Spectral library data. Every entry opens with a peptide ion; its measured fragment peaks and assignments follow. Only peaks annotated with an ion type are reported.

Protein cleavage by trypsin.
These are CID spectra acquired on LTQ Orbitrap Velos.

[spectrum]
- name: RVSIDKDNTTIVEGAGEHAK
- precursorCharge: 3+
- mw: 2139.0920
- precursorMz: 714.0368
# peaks
MZ=355.209|INT=10 <y3>
MZ=456.293|INT=17 <b4>
MZ=506.264|INT=18 <b9-H2O 2+>
MZ=541.272|INT=29 <y5>
MZ=547.783|INT=16 <y11-NH3 2+>
MZ=556.787|INT=17 <b10-H2O 2+>
MZ=557.284|INT=21 <b10-NH3 2+>
MZ=571.320|INT=34 <b5>
MZ=612.307|INT=19 <y6>
MZ=613.330|INT=29 <b11-H2O 2+>
MZ=613.826|INT=41 <b11-NH3 2+>
MZ=622.335|INT=33 <b11 2+>
MZ=662.865|INT=25 <b12-H2O 2+>
MZ=669.330|INT=91 <y7>
MZ=671.869|INT=24 <b12 2+>
MZ=727.387|INT=10 <b13-H2O 2+>
MZ=736.390|INT=16 <b13 2+>
MZ=780.361|INT=13 <y8-H2O>
MZ=785.397|INT=15 <y15 2+>
MZ=798.372|INT=73 <y8>
MZ=814.443|INT=15 <b7>
MZ=893.451|INT=13 <b17 2+>
MZ=897.441|INT=100 <y9>
MZ=961.979|INT=19 <b18 2+>
MZ=997.499|INT=14 <b19 2+>
MZ=1010.526|INT=38 <y10>
MZ=1111.578|INT=19 <y11>
Probability: 99%